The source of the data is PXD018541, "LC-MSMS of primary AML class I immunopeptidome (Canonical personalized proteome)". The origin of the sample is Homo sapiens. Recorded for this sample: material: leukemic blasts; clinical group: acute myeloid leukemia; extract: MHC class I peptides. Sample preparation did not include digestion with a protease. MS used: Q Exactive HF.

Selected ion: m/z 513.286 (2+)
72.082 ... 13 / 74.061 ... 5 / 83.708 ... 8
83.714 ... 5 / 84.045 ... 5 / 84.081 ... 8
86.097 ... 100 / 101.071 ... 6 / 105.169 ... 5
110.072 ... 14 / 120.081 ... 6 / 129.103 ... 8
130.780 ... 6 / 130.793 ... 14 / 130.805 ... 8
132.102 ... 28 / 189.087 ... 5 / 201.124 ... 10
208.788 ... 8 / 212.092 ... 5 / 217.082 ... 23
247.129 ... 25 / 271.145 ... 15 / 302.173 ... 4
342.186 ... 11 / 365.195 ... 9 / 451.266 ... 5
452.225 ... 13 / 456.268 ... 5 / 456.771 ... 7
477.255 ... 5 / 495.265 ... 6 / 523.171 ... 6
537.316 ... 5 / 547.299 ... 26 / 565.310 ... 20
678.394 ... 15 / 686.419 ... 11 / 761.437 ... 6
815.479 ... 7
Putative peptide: VQHSIITDL, probability 0.99
Mods: none | Theoretical neutral mass: 1024.5553 Da | Share of listed intensity explained: 68% | Cleavages seen: 6 of 8 | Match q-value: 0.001 | From protein: DNA polymerase delta catalytic subunit (POLD1, P28340) | Location: 489-497 | Protein's organism: Homo sapiens | Measured neutral mass: 1024.557 Da
Annotation:
72.082 ... 13 (imm(V)) / 74.061 ... 5 (imm(T)) / 83.708 ... 8 (unassigned)
83.714 ... 5 (unassigned) / 84.045 ... 5 (imm(Q-NH3)) / 84.081 ... 8 (unassigned)
86.097 ... 100 (imm(L/I)) / 101.071 ... 6 (imm(Q)) / 105.169 ... 5 (unassigned)
110.072 ... 14 (imm(H)) / 120.081 ... 6 (unassigned) / 129.103 ... 8 (unassigned)
130.780 ... 6 (unassigned) / 130.793 ... 14 (unassigned) / 130.805 ... 8 (unassigned)
132.102 ... 28 (y1) / 189.087 ... 5 (TD-CO internal) / 201.124 ... 10 (SI internal)
208.788 ... 8 (unassigned) / 212.092 ... 5 (unassigned) / 217.082 ... 23 (TD internal)
247.129 ... 25 (y2) / 271.145 ... 15 (unassigned) / 302.173 ... 4 (unassigned)
342.186 ... 11 (unassigned) / 365.195 ... 9 (b3) / 451.266 ... 5 (HSII internal)
452.225 ... 13 (b4) / 456.268 ... 5 (unassigned) / 456.771 ... 7 (unassigned)
477.255 ... 5 (unassigned) / 495.265 ... 6 (unassigned) / 523.171 ... 6 (unassigned)
537.316 ... 5 (a5) / 547.299 ... 26 (b5-H2O) / 565.310 ... 20 (b5)
678.394 ... 15 (b6) / 686.419 ... 11 (unassigned) / 761.437 ... 6 (b7-H2O)
815.479 ... 7 (unassigned)